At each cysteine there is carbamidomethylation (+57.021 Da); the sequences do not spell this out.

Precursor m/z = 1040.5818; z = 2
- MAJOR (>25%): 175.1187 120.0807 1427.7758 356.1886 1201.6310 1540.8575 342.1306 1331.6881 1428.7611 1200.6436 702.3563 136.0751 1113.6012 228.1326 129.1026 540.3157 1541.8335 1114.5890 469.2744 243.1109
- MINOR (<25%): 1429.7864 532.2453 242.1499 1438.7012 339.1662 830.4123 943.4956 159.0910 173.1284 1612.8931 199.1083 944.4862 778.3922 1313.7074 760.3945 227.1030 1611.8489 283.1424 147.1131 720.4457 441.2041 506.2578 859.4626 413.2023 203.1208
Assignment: LNQLAINLSGIIQGINQDR
Estimated probability: 99%
Theoretical neutral mass: 2079.1437 Da | Explained intensity: 48% | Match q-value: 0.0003 | Measured neutral mass: 2079.149 Da | Order not fixed by the main ion series: L1-N2, G10-I11, G14-I15, N16-D18
Peak annotations:
y1: 175.1187
y4: 532.2453
y6: 702.3563
y7: 830.4123
y8: 943.4956
y10: 1113.6012
y11: 1200.6436
y12: 1313.7074
y13: 1427.7758
y14: 1540.8575
b2: 228.1326
b3: 356.1886
b4: 469.2744
b5: 540.3157
b3-NH3: 339.1662
int. QL: 242.1499
int. NQ: 243.1109

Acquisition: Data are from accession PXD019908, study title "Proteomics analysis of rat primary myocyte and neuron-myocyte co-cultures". Origin (species): Rattus norvegicus. Experimental condition: material: neonatal cardiomyocyte and sympathetic neuron co-culture cells; treatment: co-culture with sympathetic stellate neurons. Peptides were produced with trypsin as the protease. What were the spectra measured on? Q Exactive.